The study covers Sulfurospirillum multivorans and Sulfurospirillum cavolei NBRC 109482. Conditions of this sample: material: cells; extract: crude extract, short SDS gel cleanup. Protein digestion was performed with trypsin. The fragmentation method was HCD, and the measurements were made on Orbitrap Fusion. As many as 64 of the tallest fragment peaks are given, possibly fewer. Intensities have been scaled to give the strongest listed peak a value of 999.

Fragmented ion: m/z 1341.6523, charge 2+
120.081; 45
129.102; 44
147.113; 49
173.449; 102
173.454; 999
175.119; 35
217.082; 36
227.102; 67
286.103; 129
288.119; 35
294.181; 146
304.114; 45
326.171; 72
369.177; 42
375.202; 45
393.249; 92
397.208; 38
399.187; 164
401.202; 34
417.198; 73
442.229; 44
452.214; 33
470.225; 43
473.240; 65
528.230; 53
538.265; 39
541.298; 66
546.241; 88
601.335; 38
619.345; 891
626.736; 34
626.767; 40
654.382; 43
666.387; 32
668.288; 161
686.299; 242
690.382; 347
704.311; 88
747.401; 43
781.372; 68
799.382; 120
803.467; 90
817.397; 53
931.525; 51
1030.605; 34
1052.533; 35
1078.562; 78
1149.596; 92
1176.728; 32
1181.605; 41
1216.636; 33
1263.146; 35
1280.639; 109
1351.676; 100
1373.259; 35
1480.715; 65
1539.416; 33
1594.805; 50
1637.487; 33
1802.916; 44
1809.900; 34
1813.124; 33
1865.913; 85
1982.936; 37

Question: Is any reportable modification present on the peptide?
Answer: Yes. Present: oxidation on M18.

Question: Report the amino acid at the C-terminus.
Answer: Lysine (K).

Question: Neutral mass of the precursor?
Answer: 2681.290 Da, where the mass equals 2 times (m/z − 1.00728).

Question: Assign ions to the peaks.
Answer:
147.113: y1 +K
294.181: y2 +F
393.249: y3 +V
619.345: y5 +PE
690.382: y6 +A
803.467: y7 +L
931.525: y8 +Q
1078.562: y9 +M[+15.9949]
1149.596: y10 +A
1280.639: y11 +M
1351.676: y12 +A
1480.715: y13 +E
1865.913: y18
217.082: b2 +DT
304.114: b3 +S
417.198: b4 +I
546.241: b5 +E
704.311: b7 +GT
817.397: b8 +I
129.102: y1-H2O
601.335: y5-H2O
1216.636: y11-CH4SO
286.103: b3-H2O
399.187: b4-H2O
528.230: b5-H2O
686.299: b7-H2O
799.382: b8-H2O
227.102: internal PE
288.119: internal EGT
326.171: internal PEV
397.208: internal APEV
401.202: internal IEGT
473.240: internal PEVF
120.081: imm. F

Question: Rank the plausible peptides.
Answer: DTSIEGTIGGGTLEAMAM[+15.9949]QLAPEVFK - 0.99

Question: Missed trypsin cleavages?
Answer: Zero missed sites.

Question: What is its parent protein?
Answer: Xanthine dehydrogenase accessory protein (SMUL_2094, A0AA86AMZ2, Sulfurospirillum multivorans), residues 43 to 68.